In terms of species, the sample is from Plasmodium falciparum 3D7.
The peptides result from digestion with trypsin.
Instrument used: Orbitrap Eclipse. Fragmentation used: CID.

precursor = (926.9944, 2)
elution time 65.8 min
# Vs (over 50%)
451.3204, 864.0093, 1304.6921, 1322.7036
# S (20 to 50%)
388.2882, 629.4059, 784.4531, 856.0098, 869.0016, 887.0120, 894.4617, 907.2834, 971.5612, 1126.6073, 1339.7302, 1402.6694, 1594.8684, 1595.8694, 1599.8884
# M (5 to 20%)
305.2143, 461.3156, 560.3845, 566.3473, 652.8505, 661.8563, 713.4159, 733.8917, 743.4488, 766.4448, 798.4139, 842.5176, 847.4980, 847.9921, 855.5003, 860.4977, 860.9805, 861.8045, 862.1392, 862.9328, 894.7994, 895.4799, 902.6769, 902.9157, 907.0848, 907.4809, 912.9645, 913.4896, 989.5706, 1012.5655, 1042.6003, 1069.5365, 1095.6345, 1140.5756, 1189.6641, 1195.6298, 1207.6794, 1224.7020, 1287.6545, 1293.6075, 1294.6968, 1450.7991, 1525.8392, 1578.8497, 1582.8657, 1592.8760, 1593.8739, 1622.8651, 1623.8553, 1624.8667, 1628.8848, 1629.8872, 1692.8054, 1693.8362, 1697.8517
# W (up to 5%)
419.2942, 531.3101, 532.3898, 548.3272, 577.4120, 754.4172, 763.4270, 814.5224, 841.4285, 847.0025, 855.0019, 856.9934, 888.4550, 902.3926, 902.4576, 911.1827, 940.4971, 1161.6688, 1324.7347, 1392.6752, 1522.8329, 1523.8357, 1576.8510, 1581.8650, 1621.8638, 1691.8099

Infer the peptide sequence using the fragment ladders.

With a charge of 2+, the precursor at m/z 926.9944 amounts to 1851.974 Da as a neutral molecule.

Starting from water plus a proton (19.018), the y series reads from the C-terminus:
y1 451.3204: +432.3026 = K(+304.21)
y2 566.3473: +115.0269 = D
y3 713.4159: +147.0686 = F
y4 784.4531: +71.0372 = A
y5 913.4896: +129.0365 = E
y6 1012.5655: +99.0759 = V
y7 1126.6073: +114.0418 = N
y8 1293.6075: +167.0002 = S(+79.97)
y9 1392.6752: +99.0677 = V
End of the y ladder to MH+: 460.31 = R with the terminal +304.21

Reading from the N-terminal end, the b series starts at a proton (1.007):
b1 461.3156: +460.3083 = R with the terminal +304.21
b2 560.3845: +99.0689 = V
b ion 841.4285: +281.0440 = residues left unassigned
b ion 940.4971: +99.0686 = V
b ion 1069.5365: +129.0394 = E
b ion 1140.5756: +71.0391 = A
b ion 1287.6545: +147.0789 = F
b ion 1402.6694: +115.0149 = D
Subtract the last b ion from the whole peptide (MH+, less water): 432.30 = K(+304.21)

Result: (tmtpro)-RVS(ph)NVEAFDK(tmtpro), 1851.974 Da (calculated).

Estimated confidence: near certain, 99%
Labelled peaks: 305.21 is cleaved tag | 451.32 is y(1) | 461.32 is b(1) | 532.39 is a(2) | 560.38 is b(2) | 566.35 is y(2) | 629.41 is b(3)-H3PO4 | 652.85 is b(9)-H3PO4 2+ | 713.42 is y(3) | 743.45 is b(4)-H3PO4 | 766.44 is y(4)-H2O | 784.45 is y(4) | 841.43 is b(4) | 842.52 is b(5)-H3PO4 | 895.48 is y(5)-H2O | 913.49 is y(5) | 940.50 is b(5) | 971.56 is b(6)-H3PO4 | 1012.57 is y(6) | 1042.60 is b(7)-H3PO4 | 1069.54 is b(6) | 1126.61 is y(7) | 1140.58 is b(7) | 1189.66 is b(8)-H3PO4 | 1195.63 is y(8)-H3PO4 | 1287.65 is b(8) | 1293.61 is y(8) | 1294.70 is y(9)-H3PO4 | 1304.69 is b(9)-H3PO4 | 1392.68 is y(9) | 1402.67 is b(9)